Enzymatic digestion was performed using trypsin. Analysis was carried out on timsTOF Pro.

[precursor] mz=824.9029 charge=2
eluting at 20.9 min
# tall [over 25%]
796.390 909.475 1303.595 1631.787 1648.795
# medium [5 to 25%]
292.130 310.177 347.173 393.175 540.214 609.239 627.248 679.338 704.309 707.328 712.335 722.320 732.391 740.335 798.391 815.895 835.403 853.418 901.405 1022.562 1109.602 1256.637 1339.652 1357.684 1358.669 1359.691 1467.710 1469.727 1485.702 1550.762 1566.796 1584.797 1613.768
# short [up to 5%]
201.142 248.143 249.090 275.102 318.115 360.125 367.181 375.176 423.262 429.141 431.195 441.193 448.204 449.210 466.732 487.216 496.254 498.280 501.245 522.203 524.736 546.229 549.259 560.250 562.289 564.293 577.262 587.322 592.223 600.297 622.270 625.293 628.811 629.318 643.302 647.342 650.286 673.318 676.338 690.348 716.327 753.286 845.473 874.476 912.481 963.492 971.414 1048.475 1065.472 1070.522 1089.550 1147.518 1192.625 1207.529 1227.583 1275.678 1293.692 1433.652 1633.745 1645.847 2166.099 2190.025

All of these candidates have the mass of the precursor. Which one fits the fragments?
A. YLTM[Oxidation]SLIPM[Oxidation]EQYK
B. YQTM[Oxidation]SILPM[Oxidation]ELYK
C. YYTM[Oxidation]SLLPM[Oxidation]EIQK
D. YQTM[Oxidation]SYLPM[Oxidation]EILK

B; YQTM[Oxidation]SILPM[Oxidation]ELYK. Count of matched b and y ions: 2 for A, 17 for B, 1 for C and 10 for D.

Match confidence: 99%
Peak identities:
1648.795: p
796.390: y6
909.475: y7
722.320: b6-H2O
1109.602: y9
740.335: b6
1339.652: b11
679.338: y11++
292.130: b2
627.248: b5
853.418: b7
1357.684: y11
540.214: b4
1022.562: y8
835.403: b7-H2O
1467.710: y12-H2O
732.391: y6-CH4SO
815.895: p-H2O++
712.335: a6
609.239: b5-H2O
393.175: b3
310.177: y2
1256.637: y10
449.210: TM[Oxidation]SI internal
650.286: PM[Oxidation]ELY internal
275.102: b2-NH3
522.203: b4-H2O
423.262: y3
1192.625: y10-CH4SO
647.342: y11-CH4SO++
628.811: y10++
Probable second peptide in the scan: FAQPGTFEFEYASR, charge 2, m/z 825.38; its peaks: b3 347.173, y4 496.254, b5 501.245, y5 625.293, y7 901.405, y8 1048.475, y11 1303.595